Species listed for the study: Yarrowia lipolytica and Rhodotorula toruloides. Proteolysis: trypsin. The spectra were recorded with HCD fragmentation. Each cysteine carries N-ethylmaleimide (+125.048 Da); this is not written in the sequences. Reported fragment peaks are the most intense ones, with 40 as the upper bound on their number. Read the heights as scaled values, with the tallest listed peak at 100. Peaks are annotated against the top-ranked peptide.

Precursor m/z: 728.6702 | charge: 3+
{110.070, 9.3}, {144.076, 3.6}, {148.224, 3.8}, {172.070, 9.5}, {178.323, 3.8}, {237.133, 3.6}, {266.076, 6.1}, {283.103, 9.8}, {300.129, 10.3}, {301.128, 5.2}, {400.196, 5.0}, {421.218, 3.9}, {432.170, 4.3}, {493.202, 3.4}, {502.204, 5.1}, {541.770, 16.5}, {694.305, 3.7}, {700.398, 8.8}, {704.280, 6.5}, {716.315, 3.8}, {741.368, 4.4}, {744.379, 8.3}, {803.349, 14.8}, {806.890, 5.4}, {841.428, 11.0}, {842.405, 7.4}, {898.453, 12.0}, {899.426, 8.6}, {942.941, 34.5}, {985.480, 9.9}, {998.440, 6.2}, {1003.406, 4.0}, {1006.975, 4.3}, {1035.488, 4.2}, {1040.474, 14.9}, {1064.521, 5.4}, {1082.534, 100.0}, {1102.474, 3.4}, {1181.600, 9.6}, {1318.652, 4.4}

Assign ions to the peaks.
y6+: 744.379
y7+ +P: 841.428
y7++: 421.218
y8+ +G: 898.453
y9+ +S: 985.480
y10+ +P: 1082.534
y10++: 541.770
y11+ +V: 1181.600
y12+ +H: 1318.652
y13++ +Y: 741.368
y14++ +M: 806.890
y15++ +A: 842.405
y16++ +N: 899.426
y17++ +S: 942.941
y18++ +Q: 1006.975
y19++ +G: 1035.488
b2+ +NG: 172.070
b3+ +Q: 300.129
b9+: 1003.406
b9++: 502.204
b10+ +V: 1102.474
y10-H2O+: 1064.521
b3-NH3+: 283.103
b9-H2O++: 493.202
a2+: 144.076
int. HV: 237.133
int. YH: 301.128
int. YHV: 400.196
int. MYH: 432.170
imm(H): 110.070

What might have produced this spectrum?
NGQSNAMYHVPSGPPEEIEK, probability 0.99

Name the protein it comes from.
tRNA (guanine(26)-N(2))-dimethyltransferase (FGENESH: predicted gene_15.164, A0A0K3CQN6, Rhodotorula toruloides), residues 433 to 452.